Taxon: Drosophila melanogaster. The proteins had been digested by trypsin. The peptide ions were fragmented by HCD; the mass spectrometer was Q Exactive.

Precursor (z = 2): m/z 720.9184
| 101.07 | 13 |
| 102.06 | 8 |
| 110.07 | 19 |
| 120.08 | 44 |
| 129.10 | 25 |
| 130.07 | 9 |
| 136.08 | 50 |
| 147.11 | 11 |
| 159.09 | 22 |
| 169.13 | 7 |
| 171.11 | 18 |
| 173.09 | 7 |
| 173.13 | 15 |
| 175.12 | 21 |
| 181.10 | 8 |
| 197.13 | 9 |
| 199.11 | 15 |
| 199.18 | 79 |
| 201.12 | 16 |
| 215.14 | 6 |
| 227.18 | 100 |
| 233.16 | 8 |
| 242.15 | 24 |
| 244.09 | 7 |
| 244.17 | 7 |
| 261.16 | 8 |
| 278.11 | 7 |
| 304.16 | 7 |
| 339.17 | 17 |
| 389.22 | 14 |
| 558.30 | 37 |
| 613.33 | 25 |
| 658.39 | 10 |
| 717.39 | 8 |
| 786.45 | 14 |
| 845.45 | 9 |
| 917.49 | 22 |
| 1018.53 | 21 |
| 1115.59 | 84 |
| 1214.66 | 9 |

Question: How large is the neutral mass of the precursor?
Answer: 1439.822 Da, which is the difference m/z − 1.00728 multiplied by 2.

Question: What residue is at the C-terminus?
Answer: It is arginine (R).

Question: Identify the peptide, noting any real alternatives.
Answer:
- LLVPTMQQLLER (confident, 99%)

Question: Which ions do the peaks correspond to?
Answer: 175.12 y1, 304.16 y2, 658.39 y5, 786.45 y6, 917.49 y7, 1018.53 y8, 1115.59 y9, 558.30 y9^2, 1214.66 y10, 227.18 b2, 199.18 a2, 169.13 VP-CO internal, 171.11 PT-CO internal, 181.10 PT-H2O internal, 197.13 VP internal, 199.11 PT internal, 242.15 QL internal, 101.07 immonium Q, 102.06 immonium E

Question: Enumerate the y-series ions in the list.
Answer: y1, y2, y5, y6, y7, y8, y9 and y10.

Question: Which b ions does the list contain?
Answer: b2.